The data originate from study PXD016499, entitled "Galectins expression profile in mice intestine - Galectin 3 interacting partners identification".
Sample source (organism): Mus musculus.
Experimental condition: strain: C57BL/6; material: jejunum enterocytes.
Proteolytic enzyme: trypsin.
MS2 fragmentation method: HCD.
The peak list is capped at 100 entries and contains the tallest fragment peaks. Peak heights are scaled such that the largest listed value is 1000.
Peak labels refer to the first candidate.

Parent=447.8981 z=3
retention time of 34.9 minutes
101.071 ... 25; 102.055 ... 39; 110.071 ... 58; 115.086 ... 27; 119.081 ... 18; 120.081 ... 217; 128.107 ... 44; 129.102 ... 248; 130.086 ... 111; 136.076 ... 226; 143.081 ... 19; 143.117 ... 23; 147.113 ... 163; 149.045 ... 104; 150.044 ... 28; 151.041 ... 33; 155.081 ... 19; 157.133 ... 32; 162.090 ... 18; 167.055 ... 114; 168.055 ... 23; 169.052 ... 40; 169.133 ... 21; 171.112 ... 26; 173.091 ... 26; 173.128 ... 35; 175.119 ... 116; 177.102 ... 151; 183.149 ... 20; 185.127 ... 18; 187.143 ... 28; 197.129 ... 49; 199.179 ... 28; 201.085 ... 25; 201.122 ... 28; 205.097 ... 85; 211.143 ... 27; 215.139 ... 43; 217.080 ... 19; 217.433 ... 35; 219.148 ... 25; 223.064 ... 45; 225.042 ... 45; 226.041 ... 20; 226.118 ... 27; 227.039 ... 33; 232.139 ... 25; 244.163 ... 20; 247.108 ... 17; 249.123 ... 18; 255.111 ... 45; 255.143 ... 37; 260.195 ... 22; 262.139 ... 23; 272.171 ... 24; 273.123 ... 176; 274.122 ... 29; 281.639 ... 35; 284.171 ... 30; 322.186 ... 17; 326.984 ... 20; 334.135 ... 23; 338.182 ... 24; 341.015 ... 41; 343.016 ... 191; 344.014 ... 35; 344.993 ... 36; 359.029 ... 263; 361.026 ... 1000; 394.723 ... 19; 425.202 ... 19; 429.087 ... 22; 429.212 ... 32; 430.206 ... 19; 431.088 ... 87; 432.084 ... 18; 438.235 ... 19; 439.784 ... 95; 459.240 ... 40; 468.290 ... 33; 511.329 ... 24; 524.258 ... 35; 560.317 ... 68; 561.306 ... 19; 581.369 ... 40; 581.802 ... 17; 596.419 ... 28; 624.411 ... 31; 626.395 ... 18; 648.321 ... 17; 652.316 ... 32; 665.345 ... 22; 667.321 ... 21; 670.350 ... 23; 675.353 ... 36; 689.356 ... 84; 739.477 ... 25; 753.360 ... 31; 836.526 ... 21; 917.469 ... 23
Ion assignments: 147.113 = y1 | 262.139 = y2 | 425.202 = y3 | 667.321 = y5 | 581.802 = y9++ | 281.639 = b4++ | 675.353 = b5 | 338.182 = b5++ | 394.723 = b6++ | 917.469 = b7 | 459.240 = b7++ | 129.102 = y1-H2O | 130.086 = y1-NH3 | 273.123 = b4-NH3++ | 102.055 = imm(E) | 110.071 = imm(H) | 136.076 = imm(Y)
Candidate: (ac)-HRPELIEYDK [0.75]
Measured neutral mass: 1340.672 Da